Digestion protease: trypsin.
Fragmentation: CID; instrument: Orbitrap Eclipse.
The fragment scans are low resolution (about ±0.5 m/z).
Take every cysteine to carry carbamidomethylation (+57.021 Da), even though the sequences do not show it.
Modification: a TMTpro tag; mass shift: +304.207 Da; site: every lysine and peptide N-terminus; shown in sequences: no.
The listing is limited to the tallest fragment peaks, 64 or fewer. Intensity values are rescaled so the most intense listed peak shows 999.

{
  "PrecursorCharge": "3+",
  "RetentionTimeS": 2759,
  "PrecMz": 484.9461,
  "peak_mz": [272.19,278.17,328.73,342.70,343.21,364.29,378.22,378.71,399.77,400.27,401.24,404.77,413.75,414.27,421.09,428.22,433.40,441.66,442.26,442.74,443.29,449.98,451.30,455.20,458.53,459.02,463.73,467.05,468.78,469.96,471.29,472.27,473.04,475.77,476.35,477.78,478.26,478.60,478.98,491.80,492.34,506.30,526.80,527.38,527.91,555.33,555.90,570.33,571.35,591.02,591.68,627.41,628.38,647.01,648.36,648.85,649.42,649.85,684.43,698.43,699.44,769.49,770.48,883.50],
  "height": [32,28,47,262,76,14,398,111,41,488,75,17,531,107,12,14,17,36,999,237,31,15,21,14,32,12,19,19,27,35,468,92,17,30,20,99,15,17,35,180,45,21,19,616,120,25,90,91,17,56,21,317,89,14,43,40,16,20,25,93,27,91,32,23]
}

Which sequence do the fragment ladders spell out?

Neutral precursor mass: 1451.816 Da, from m/z 484.9461 at charge 3+.

y ions: C-terminus first, starting mass water plus a proton (19.018):
y2 272.19: +253.17 = a gap that may be P + R (this step gives no order)
y3 343.21: +71.02 = A
y4 400.27: +57.06 = G
y5 471.29: +71.02 = A
y6 570.33: +99.04 = V
y7 627.41: +57.08 = G
y8 698.43: +71.02 = A
y9 769.49: +71.06 = A
MH+ minus the last y ion: 683.33 = an unread stretch

b series | from N-terminus | start H+ (1.007):
b2 555.33: +554.32 = a gap that may be H + L/I, or S + Y, after taking off the terminal +304.21 (this step gives no order)
b3 684.43: +129.10 = E
b? 883.50: +199.07 = a gap that may be A + Q (this step gives no order)

These steps get as far as [554.32 Da]EAAGVAGA[253.17 Da], leaving the gaps open.

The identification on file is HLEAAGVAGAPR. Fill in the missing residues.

- [TMTpro]-HL: calculated 554.350, observed 554.32
- PR: calculated 253.154, observed 253.17
Total: 1451.817 Da calculated, 1451.816 Da from the precursor.

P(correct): 0.99
Peak annotations: a2 or b8 2+ = 527.38, b5 2+ = 413.75, y4 = 400.27, y5 = 471.29, b4 2+ = 378.22, y7 = 627.41, b3 2+ = 342.70, b6 2+ = 442.74, b7 2+ = 491.80, a1 = 414.27, y8 = 698.43, y5 13C = 472.27, y6 = 570.33, y9 = 769.49, b9 2+ = 555.90, y7 13C = 628.38, y3 = 343.21, y4 13C = 401.24, y2 = 272.19, y9 13C = 770.48, b2 2+ = 278.17, y8 13C = 699.44, b2 = 555.33, b3 = 684.43, b6 = 883.50, y11 2+ = 506.30, y6 13C = 571.35